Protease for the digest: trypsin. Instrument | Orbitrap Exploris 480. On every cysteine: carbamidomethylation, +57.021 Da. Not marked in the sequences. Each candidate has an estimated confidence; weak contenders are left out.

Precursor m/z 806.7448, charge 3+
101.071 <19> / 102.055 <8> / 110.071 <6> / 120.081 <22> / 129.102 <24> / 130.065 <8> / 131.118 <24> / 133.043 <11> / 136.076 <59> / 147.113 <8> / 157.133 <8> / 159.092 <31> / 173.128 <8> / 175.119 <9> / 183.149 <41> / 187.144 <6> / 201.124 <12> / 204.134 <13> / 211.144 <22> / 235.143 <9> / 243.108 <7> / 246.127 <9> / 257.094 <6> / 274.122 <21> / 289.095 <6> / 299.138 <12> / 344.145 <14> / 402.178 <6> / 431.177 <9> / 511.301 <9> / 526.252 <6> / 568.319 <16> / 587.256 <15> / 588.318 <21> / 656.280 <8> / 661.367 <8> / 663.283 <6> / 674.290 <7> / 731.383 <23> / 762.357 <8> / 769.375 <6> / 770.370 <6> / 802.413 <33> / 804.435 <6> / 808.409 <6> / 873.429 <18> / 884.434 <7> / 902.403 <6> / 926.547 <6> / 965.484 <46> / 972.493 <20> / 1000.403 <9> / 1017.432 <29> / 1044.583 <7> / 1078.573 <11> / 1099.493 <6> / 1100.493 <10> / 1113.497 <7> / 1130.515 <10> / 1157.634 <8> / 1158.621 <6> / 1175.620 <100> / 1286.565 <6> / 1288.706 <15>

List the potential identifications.
LCQNASLDDILPIYAYGHAVGK
Probability correct: 99%

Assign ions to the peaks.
[(147.113, "y1"), (204.134, "y2"), (511.301, "y5"), (568.319, "y6"), (731.383, "y7"), (802.413, "y8"), (965.484, "y9"), (1078.573, "y10"), (1175.620, "y11"), (588.318, "y11 2+"), (1288.706, "y12"), (274.122, "b2"), (402.178, "b3"), (587.256, "b5"), (674.290, "b6"), (902.403, "b8"), (1017.432, "b9"), (1130.515, "b10"), (129.102, "y1-H2O"), (656.280, "b6-H2O"), (1000.403, "b9-NH3"), (1113.497, "b10-NH3"), (246.127, "a2"), (173.128, "SL-CO internal"), (183.149, "LP-CO internal"), (201.124, "SL internal"), (211.144, "LP internal"), (243.108, "QN internal"), (289.095, "CQ internal"), (344.145, "LDD internal"), (431.177, "SLDD internal"), (101.071, "immonium Q"), (110.071, "immonium H"), (133.043, "immonium C(cam)"), (136.076, "immonium Y")]

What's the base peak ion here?
At m/z 1175.620 the ion is y11, which denotes the last 11 residues (PIYAYGHAVGK), charge 1+.

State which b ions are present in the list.
b2, b3, b5, b6, b8, b9 and b10.

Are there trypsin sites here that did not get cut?
No site was missed.